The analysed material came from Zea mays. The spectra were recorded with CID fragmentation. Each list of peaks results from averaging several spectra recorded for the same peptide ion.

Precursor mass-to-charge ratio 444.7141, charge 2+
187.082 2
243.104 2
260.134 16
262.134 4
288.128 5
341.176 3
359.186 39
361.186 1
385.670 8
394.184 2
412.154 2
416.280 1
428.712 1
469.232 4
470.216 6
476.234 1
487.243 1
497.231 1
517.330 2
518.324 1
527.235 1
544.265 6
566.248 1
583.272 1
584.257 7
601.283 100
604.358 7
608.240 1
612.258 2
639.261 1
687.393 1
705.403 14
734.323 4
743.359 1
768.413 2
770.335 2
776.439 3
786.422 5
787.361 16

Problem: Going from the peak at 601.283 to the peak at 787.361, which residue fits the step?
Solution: The interval measures 186.078 and matches tryptophan (W), residue mass 186.079.

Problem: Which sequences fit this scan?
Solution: TWGGQPDK, probability 99%

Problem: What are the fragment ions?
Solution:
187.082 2 ?
243.104 2 GGQ internal
260.134 16 a2
262.134 4 y2
288.128 5 b2
341.176 3 y3-H2O
359.186 39 y3
361.186 1 ?
385.670 8 y7-NH3 2+
394.184 2 y7 2+
412.154 2 ?
416.280 1 ?
428.712 1 ?
469.232 4 y4-H2O
470.216 6 y4-NH3
476.234 1 ?
487.243 1 y4
497.231 1 ?
517.330 2 ?
518.324 1 ?
527.235 1 y5-NH3
544.265 6 y5
566.248 1 ?
583.272 1 y6-H2O
584.257 7 y6-NH3
601.283 100 y6
604.358 7 ?
608.240 1 ?
612.258 2 ?
639.261 1 ?
687.393 1 ?
705.403 14 ?
734.323 4 ?
743.359 1 ?
768.413 2 ?
770.335 2 y7-NH3
776.439 3 ?
786.422 5 ?
787.361 16 y7